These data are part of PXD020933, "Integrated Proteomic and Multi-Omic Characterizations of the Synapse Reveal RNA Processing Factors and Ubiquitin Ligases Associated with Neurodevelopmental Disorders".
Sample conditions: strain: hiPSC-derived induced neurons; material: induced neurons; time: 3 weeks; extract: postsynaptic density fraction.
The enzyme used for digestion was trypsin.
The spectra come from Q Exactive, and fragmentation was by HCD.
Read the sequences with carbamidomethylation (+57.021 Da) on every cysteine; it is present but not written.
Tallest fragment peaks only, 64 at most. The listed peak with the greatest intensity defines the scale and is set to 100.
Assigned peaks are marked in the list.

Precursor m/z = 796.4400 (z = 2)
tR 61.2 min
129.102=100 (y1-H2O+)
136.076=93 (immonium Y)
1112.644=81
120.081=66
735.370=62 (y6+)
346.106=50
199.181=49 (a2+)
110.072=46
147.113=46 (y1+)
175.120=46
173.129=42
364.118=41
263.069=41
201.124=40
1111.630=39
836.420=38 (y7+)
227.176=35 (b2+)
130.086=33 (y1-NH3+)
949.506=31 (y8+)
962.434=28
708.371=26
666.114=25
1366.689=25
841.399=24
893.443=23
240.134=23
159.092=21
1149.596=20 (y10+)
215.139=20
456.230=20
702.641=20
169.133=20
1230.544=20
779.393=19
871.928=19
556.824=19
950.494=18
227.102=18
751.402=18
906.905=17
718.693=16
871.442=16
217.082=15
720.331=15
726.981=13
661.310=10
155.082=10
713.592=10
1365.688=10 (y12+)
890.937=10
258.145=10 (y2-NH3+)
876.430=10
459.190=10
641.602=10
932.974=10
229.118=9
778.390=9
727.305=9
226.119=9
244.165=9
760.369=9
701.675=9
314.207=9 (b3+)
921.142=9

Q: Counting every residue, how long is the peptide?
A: 14 residues in total.

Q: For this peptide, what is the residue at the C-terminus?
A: That is lysine (K).

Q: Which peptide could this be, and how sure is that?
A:
1. ILSESLLTPAEYQK (fairly high)

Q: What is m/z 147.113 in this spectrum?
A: That's y1+ at m/z 147.113, in other words the last residue (K), charge 1+.